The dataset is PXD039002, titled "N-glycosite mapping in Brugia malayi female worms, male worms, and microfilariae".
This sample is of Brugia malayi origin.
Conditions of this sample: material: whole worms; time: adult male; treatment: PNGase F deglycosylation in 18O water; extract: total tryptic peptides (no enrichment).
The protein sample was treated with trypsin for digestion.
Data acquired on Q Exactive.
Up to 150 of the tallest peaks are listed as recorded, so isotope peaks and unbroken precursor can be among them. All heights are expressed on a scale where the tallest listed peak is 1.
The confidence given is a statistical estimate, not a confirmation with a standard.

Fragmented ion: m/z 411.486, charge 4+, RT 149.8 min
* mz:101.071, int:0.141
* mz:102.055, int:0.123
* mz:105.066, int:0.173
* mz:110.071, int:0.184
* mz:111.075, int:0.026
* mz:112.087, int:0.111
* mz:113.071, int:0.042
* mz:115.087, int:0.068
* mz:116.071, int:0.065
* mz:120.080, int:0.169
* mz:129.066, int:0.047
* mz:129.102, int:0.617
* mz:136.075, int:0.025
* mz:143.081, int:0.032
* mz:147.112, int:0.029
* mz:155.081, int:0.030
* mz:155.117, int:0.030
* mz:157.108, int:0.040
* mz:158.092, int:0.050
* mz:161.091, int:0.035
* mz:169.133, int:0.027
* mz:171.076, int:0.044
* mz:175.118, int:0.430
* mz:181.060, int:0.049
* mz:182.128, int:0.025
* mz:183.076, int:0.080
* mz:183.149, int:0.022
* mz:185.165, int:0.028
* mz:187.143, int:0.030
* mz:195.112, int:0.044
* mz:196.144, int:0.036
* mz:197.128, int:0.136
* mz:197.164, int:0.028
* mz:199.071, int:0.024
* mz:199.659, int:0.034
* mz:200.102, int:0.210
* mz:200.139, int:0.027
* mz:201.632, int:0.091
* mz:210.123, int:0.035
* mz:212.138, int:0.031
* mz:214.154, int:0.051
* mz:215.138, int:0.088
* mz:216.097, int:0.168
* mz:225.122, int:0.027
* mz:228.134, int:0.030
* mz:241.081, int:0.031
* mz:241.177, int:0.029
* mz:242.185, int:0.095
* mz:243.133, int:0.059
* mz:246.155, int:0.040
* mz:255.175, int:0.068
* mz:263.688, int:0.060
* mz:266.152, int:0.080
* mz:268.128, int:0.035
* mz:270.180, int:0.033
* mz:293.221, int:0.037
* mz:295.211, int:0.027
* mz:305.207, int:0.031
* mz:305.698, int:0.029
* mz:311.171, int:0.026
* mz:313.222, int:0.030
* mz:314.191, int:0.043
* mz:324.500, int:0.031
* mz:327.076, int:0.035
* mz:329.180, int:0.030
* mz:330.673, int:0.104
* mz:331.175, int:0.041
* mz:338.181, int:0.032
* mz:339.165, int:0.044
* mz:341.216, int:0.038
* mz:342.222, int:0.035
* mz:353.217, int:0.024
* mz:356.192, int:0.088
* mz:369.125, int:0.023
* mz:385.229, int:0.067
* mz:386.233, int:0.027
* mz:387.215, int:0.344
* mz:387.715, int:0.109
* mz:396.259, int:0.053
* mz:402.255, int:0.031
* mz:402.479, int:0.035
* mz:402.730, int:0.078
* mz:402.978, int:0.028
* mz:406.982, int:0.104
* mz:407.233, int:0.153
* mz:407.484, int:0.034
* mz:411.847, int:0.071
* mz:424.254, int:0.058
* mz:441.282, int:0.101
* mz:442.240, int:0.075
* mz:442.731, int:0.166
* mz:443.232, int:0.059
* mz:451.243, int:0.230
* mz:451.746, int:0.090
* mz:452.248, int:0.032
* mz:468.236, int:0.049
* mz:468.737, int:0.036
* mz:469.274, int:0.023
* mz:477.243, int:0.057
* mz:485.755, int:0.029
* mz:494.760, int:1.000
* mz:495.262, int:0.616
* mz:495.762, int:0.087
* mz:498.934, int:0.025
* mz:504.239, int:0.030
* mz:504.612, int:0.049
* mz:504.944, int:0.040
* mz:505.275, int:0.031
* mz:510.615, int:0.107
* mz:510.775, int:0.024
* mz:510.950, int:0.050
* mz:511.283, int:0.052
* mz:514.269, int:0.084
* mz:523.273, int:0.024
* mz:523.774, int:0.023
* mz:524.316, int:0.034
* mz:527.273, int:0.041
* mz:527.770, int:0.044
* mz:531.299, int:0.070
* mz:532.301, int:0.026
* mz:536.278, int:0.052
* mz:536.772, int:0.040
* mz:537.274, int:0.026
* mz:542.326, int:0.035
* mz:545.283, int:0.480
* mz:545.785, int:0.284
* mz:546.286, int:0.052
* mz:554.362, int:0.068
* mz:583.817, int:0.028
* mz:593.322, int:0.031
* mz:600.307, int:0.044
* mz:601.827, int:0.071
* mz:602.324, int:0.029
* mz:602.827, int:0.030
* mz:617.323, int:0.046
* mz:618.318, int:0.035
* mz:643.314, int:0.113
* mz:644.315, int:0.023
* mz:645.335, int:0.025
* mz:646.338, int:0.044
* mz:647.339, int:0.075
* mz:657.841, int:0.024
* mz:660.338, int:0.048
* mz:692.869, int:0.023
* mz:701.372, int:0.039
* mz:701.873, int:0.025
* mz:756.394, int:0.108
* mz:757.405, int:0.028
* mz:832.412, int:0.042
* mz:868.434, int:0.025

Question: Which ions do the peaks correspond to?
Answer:
y8^2: 494.760
y8^2+i: 495.262
y9^2: 545.283
y1: 175.118
y6^2: 387.215
y9^2+i: 545.785
y7^2: 451.243
int. AQ: 200.102
int. SQ: 216.097
y7-17^2: 442.731
prec-18^4+i: 407.233
imm. Q: 101.071
int. LT-18: 197.128
imm. E: 102.055
y5-17: 643.314
imm. R-17: 112.087
y6^2+i: 387.715
y6-17: 756.394
y13^3: 510.615
y5^2: 330.673
prec-18^4: 406.982
b4: 441.282
b2: 242.185
y3^2: 201.632
y7^2+i: 451.746
int. LT: 215.138
y8^2+2i: 495.762
y4-17: 514.269
y4^2: 266.152
y7-18^2: 442.240
y10^2: 601.827
y4: 531.299
b5: 554.362
y3-17: 385.229
int. LE: 243.133
y7-17^2+i: 443.232
b4-17: 424.254
y9^2+2i: 546.286
y9-18^2: 536.278
y13^3+2i: 511.283
y1-17: 158.092
y13^3+i: 510.950
y5: 660.338
y2-17: 314.191
y5^2+i: 331.175
y9-17^2: 536.772
y1-18: 157.108
y12^2: 701.372
prec-18^4+2i: 407.484
y7^2+2i: 452.248
y3: 402.255
b4-18^2: 212.138
int. SQL: 329.180
b3: 313.222
y10^2+2i: 602.827
int. LT-28: 187.143
y10^2+i: 602.324
y8-18^2: 485.755
int. KA: 200.139
int. LE-18: 225.122
y3-17+i: 386.233
b3-18: 295.211
int. SQL-18: 311.171
y9-17^2+i: 537.274
y4+i: 532.301
y12^2+i: 701.873
y5-17+i: 644.315

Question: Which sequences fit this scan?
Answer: LKAQLTSQLEEARR
Confidence: 99%

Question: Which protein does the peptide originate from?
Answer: Myosin heavy chain (Q04009), residues 1311 to 1324; number of other genes with the same peptide: 1.